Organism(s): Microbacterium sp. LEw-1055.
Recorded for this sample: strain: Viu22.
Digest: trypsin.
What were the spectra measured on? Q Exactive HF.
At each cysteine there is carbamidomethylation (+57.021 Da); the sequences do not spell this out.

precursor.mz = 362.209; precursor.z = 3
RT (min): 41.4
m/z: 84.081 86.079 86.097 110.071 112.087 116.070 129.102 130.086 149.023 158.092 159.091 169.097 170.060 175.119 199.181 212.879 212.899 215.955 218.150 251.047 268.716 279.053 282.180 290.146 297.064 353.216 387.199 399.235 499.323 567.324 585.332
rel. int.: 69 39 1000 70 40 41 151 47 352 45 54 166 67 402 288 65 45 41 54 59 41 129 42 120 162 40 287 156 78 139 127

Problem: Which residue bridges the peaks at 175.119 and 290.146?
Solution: Gap: 115.027 | Match: aspartate (D) | Residue mass: 115.027

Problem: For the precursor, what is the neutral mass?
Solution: 1083.605 Da, found by subtracting 1.00728 from the m/z and multiplying the difference by 3.

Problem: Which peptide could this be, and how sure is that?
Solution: RLEVSLPDR (99%)

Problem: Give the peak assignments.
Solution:
86.10	immonium L/I
175.12	y1
387.20	y3
399.24	b3
567.32	b5-H2O
585.33	b5
290.15	y2
158.09	y1-NH3
112.09	immonium R-NH3